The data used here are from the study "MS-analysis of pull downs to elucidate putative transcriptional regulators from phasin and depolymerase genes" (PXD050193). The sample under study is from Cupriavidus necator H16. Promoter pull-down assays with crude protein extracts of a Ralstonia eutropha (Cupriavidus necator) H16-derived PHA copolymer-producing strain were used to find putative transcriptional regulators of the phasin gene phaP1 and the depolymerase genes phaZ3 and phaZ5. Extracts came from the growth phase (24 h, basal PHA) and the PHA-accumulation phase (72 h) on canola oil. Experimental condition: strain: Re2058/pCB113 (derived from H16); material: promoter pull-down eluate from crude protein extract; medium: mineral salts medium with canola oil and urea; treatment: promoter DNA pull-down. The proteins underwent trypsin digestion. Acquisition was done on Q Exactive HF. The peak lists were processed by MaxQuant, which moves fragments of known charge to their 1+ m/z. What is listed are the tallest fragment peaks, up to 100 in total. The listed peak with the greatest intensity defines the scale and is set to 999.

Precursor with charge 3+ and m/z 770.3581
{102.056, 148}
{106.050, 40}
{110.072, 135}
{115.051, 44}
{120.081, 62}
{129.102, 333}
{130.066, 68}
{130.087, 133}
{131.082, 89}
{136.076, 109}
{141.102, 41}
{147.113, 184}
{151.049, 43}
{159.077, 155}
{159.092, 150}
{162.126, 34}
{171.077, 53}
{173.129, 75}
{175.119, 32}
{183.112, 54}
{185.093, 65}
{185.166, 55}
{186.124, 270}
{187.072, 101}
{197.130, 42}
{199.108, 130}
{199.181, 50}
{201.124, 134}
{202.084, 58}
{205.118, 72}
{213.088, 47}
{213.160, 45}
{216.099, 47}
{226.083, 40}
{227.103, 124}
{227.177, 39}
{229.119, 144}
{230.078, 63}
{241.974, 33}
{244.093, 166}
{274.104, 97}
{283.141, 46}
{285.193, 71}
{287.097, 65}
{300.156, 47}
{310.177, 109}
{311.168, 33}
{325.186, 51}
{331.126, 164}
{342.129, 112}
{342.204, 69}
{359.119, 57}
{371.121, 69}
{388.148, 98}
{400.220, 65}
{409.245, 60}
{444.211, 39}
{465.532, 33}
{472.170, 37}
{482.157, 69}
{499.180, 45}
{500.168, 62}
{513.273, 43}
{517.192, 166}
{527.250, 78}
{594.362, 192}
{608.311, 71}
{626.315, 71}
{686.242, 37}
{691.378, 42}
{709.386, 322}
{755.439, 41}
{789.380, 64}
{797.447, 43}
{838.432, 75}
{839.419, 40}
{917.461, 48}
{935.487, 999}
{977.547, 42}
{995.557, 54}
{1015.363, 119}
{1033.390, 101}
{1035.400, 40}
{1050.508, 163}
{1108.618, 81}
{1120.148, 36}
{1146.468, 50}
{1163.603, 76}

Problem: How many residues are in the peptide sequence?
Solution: 21 amino acid residues.

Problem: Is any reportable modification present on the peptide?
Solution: Yes (deamidation on N16).

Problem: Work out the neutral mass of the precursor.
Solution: With 1.00728 as the proton mass, (m/z − 1.00728) × 3 = 2308.052 Da.

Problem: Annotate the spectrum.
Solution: 147.113 [y1 +K], 310.177 [y2 +Y], 409.245 [y3 +V], 594.362 [y5 +GK], 709.386 [y6 +N[+0.9840]], 838.432 [y7 +E], 935.487 [y8 +P], 1050.508 [y9 +D], 1163.603 [y10 +L], 159.077 [b2 +TG], 274.104 [b3 +D], 388.148 [b4 +N], 517.192 [b5 +E], 1033.390 [b10], 1146.468 [b11 +I], 129.102 [y1-H2O], 130.087 [y1-NH3], 371.121 [b4-NH3], 499.180 [b5-H2O], 500.168 [b5-NH3], 686.242 [b6-NH3], 1015.363 [b10-H2O], 131.082 [a2], 115.051 [internal-GG], 185.093 [internal-DP-CO], 186.124 [internal-GK], 187.072 [internal-GE], 199.108 [internal-PE-CO], 199.181 [internal-IL-CO], 201.124 [internal-LD-CO], 202.084 [internal-SGG], 213.088 [internal-DP], 216.099 [internal-NE-CO], 226.083 [internal-NE-H2O], 227.103 [internal-PE], 227.177 [internal-IL], 229.119 [internal-LD], 230.078 [internal-DN], 244.093 [internal-NE], 285.193 [internal-GKV], 287.097 [internal-GDN], 300.156 [internal-GEI], 331.126 [internal-SGGE], 342.129 [internal-DPE], 342.204 [internal-ILD], 359.119 [internal-DNE], 400.220 [internal-N[+0.9840]GKV], 527.250 [internal-PEN[+0.9840]GK], 626.315 [internal-PEN[+0.9840]GKV], 102.056 [imm. E], 136.076 [imm. Y], 159.092 [imm. W]

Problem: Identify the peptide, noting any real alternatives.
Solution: TGDNEWSGGEILDPEN[+0.9840]GKVYK - probable, 95%